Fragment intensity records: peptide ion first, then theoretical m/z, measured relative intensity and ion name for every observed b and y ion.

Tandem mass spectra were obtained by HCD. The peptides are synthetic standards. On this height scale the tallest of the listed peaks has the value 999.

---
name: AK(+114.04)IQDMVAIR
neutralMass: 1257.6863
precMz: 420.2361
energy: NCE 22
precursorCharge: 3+
mzs: [175.119,180.124,229.658,278.166,288.203,295.178,314.182,335.680,359.240,401.200,427.266,450.734,458.309,473.263,555.325,589.349,670.352,704.376,801.392,900.461]
intensities: [60,20,80,20,110,20,80,110,999,30,80,20,889,20,50,120,569,150,350,10]
ion: ["y1","y3++","y4++","b4++","y2","y5++","b2","b5++","y3","b6++","b3","b7++","y4","y8++","b4","y5","b5","y6","b6","b7"]

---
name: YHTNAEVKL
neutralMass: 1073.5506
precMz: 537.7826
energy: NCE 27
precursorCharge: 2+
mzs: [132.102,260.197,301.130,359.265,402.177,456.251,472.235,516.220,559.345,587.257,673.388,716.300,774.436,815.368,911.495,943.463]
intensities: [30,470,949,240,120,569,70,50,40,70,100,480,999,819,60,50]
ion: ["y1","y2","b2","y3","b3","y8++","b8++","b4","y5","b5","y6","b6","y7","b7","y8","b8"]

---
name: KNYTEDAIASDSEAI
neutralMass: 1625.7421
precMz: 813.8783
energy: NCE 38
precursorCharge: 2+
mzs: [132.102,203.139,243.145,406.208,411.685,468.227,503.746,507.256,621.273,636.299,648.291,751.326,822.363,935.447,1006.484,1093.516,1208.543]
intensities: [569,529,140,180,100,50,20,80,20,190,20,350,999,589,210,30,40]
ion: ["y1","y2","b2","b3","b7++","b8++","b9++","b4","y6","b5","b12++","b6","b7","b8","b9","b10","b11"]

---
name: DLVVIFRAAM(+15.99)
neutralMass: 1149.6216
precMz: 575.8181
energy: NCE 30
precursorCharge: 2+
mzs: [166.053,229.118,237.090,308.127,328.187,362.694,427.255,464.229,540.339,611.297,724.381,823.449,843.509,914.546,922.518,985.583]
intensities: [90,999,30,30,699,50,200,80,20,509,909,979,30,30,230,50]
ion: ["y1","b2","y2","y3","b3","y6++","b4","y4","b5","y5","y6","y7","b7","b8","y8","b9"]

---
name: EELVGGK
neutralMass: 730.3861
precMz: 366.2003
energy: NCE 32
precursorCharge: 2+
mzs: [147.113,204.134,259.092,261.156,360.224,473.308,602.351]
intensities: [270,200,60,999,350,180,10]
ion: ["y1","y2","b2","y3","y4","y5","y6"]

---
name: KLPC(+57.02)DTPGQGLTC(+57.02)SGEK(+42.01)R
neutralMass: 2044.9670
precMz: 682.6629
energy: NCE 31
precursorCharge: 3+
mzs: [175.119,242.186,309.664,345.224,389.679,440.203,474.267,499.242,527.753,531.289,584.295,614.297,618.321,634.819,666.322,715.344,778.351,869.419,879.399,992.483,997.477,1049.504,1054.499,1167.583,1331.637]
intensities: [110,130,30,170,120,140,30,30,230,340,100,40,629,80,100,160,739,50,999,70,110,230,380,100,30]
ion: ["y1","b2","y5++","y2","y6++","y7++","y3","b9++","b10++","y4","b11++","b5","y5","b12++","y12++","b6","y6","b8","y7","y8","b9","y9","b10","b11","y12"]

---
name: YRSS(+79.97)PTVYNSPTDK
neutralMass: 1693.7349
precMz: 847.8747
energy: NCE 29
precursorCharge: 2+
mzs: [147.113,262.140,320.172,407.204,460.240,547.272,574.202,661.315,774.822,824.378,871.371,923.447,1034.434,1121.547,1148.477,1235.509,1375.578,1548.637]
intensities: [180,120,120,40,490,260,380,170,70,500,190,90,110,999,140,120,50,170]
ion: ["y1","y2","b2","b3","y4","y5","b4","y6","b13++","y7","b7","y8","b8","y10","b9","b10","y12","b13"]

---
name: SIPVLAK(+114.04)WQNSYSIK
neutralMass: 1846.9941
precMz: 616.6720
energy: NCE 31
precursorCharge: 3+
mzs: [147.113,201.123,260.197,298.176,347.229,510.292,513.256,597.324,634.325,669.844,711.367,726.386,775.920,824.446,839.426,1025.505,1267.643,1338.680,1451.764]
intensities: [180,370,60,30,150,110,40,190,220,220,539,559,140,999,360,509,110,120,50]
ion: ["y1","b2","y2","b3","y3","y4","y8++","y5","y9++","y10++","y6","y11++","y12++","y13++","y7","y8","y9","y10","y11"]

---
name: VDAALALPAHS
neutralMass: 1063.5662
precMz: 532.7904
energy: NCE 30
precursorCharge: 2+
mzs: [106.050,215.103,243.109,286.140,314.146,354.706,357.177,411.199,470.261,524.283,541.298,595.320,654.382,708.404,779.441,850.478,965.505]
intensities: [50,400,220,480,30,20,250,999,80,360,60,569,10,410,170,140,110]
ion: ["y1","b2","y2","b3","y3","y7++","b4","y4","b5","y5","b6","y6","b7","y7","y8","y9","y10"]

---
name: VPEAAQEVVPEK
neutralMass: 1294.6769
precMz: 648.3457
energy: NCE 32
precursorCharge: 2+
mzs: [147.113,197.128,276.155,326.171,373.208,397.208,468.245,472.277,571.345,596.304,598.812,700.388,725.346,824.415,828.446,899.483,923.483,970.520,1099.563,1196.616]
intensities: [110,110,50,90,999,60,40,140,60,40,849,80,240,270,110,150,70,270,190,60]
ion: ["y1","b2","y2","b3","y3","b4","b5","y4","y5","b6","y11++","y6","b7","b8","y7","y8","b9","y9","y10","y11"]

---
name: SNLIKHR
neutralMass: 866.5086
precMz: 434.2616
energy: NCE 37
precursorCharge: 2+
mzs: [175.119,202.082,277.182,312.178,315.166,390.746,440.273,553.357,666.441]
intensities: [729,999,20,340,210,30,559,599,330]
ion: ["y1","b2","y4++","y2","b3","y6++","y3","y4","y5"]

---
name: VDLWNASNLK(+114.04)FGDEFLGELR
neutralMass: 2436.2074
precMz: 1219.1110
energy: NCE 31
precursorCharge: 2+
mzs: [175.119,288.203,328.187,474.267,514.266,587.351,628.309,699.346,734.420,863.462,900.421,978.489,1013.505,1035.510,1182.579,1424.717,1537.801,1651.844,1738.876,1809.913,1923.956]
intensities: [140,260,160,270,90,160,80,190,140,370,80,110,110,749,999,569,220,220,380,140,100]
ion: ["y1","y2","b3","y4","b4","y5","b5","b6","y6","y7","b8","y8","b9","y9","y10","y11","y12","y13","y14","y15","y16"]

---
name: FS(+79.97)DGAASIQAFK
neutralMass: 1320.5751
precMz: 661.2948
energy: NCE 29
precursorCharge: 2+
mzs: [147.113,294.181,315.074,365.218,493.277,606.361,693.393,764.430,835.467,892.489,1007.516]
intensities: [330,200,130,300,350,220,849,999,170,539,250]
ion: ["y1","y2","b2","y3","y4","y5","y6","y7","y8","y9","y10"]